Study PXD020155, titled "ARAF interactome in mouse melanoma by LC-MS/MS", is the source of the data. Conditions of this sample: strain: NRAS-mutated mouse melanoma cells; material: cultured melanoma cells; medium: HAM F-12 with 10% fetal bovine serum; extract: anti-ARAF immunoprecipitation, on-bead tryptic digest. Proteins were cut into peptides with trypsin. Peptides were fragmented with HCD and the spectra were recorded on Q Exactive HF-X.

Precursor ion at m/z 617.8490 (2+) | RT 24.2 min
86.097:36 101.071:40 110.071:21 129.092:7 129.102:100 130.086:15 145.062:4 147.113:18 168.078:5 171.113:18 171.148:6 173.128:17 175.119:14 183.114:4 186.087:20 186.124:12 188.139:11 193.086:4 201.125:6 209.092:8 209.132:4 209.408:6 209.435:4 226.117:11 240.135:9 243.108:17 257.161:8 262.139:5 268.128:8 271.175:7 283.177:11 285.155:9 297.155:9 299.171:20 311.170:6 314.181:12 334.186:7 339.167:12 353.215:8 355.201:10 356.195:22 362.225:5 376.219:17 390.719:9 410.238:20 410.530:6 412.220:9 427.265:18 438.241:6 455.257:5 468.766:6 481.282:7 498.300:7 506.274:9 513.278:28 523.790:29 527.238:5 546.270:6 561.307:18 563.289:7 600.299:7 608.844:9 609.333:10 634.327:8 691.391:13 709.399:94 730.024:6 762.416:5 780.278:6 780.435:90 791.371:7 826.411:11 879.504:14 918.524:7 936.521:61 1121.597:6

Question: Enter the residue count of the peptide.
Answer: Length: 12 residues.

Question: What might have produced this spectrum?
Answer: LGQGVAPVHTQK
ID confidence: firm, 99%

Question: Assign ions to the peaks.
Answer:
- L/I immonium, 86.097
- Q immonium, 101.071
- H immonium, 110.071
- y1-H2O, 129.102
- y1-NH3, 130.086
- y1, 147.113
- b2, 171.113
- int GQ, 186.087
- int GQG, 243.108
- y2-H2O, 257.161
- a3, 271.175
- int QGV, 285.155
- b3, 299.171
- int PVH, 334.186
- b4-NH3, 339.167
- y6(2+), 355.201
- b4, 356.195
- y3, 376.219
- y7(2+), 390.719
- a5, 427.265
- b5, 455.257
- y9(2+), 468.766
- y4, 513.278
- y10-H2O(2+), 523.790
- y11(2+), 561.307
- int PVHTQ, 563.289
- prec-H2O(2+), 608.844
- prec-NH3(2+), 609.333
- y6-H2O, 691.391
- y6, 709.399
- y7-H2O, 762.416
- y7, 780.435
- y8, 879.504
- y9-H2O, 918.524
- y9, 936.521
- y11, 1121.597

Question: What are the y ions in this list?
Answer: y1, y3, y4, y6, y7, y8, y9 and y11.